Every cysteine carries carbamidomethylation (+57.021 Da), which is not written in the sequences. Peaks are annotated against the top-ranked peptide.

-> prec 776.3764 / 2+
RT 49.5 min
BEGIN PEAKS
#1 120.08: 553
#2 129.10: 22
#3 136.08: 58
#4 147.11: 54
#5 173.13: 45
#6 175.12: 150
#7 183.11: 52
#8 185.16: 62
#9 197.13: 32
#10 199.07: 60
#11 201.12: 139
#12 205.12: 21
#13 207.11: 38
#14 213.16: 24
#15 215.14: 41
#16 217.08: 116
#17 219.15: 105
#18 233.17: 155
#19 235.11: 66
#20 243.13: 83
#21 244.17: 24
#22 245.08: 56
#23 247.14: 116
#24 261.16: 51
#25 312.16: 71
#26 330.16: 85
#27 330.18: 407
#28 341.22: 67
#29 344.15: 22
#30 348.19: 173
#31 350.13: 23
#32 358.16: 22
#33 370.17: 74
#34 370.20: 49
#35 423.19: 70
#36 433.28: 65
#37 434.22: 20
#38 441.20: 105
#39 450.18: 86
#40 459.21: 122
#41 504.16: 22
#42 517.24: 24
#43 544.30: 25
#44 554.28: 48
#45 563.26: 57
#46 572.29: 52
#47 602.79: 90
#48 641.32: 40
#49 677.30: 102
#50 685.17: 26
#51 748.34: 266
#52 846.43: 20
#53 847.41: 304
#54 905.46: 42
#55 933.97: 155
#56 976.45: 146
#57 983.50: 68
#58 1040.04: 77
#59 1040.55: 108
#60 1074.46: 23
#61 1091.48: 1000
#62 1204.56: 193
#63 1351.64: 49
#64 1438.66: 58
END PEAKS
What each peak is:
imm(F): 120.08
a2+: 173.13
y1+: 175.12
b2-H2O+: 183.11
b2+: 201.12
int SF-CO: 207.11
int N[+0.9840]E-CO: 217.08
int FI-CO: 233.17
int SF: 235.11
int N[+0.9840]E: 245.08
int FI: 261.16
b3-H2O+: 330.18
int N[+0.9840]EV: 344.15
b3+: 348.19
int IN[+0.9840]E: 358.16
y3+: 450.18
y4+: 563.26
y10++: 602.79
y5+: 677.30
y6+: 748.34
y7+: 847.41
y8+: 976.45
y9-NH3+: 1074.46
y9+: 1091.48
y10+: 1204.56
y11+: 1351.64
y12+: 1438.66
Candidate peptides:
1) ISFIN[+0.9840]EVANICDR	99%
Modified residues: deamidation on N5
Molecular formula: C66H106N18O23S
Monoisotopic mass: 1550.7399 Da
Error: -1.1 ppm
Share of listed intensity explained: 67%
Bonds covered: 11 of 12
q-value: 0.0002
Protein: UDP-glucose 6-dehydrogenase (slr1299, P72834)
Location: 237-249
Organism: Synechocystis sp.

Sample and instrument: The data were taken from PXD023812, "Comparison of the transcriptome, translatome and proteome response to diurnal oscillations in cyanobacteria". Material from Synechocystis sp. PCC 6803 substr. GT-I was analysed. Bead-beating lysis in 8 M urea/TEAB, DTT/CAA reduction-alkylation, Lys-C then trypsin digestion, C18 Sep-Pak cleanup; nanoLC on 50 cm C18 column, 90 min gradient, Q Exactive HF data-dependent Top 8 acquisition. Experimental condition: strain: PCC 6803 substrain GT-I; material: cells; medium: BG-11; setting: turbidostat photobioreactor, artificial day-night light regime, 7% CO2. The protein sample was treated with trypsin for digestion. Which instrument and fragmentation? Q Exactive HF and HCD.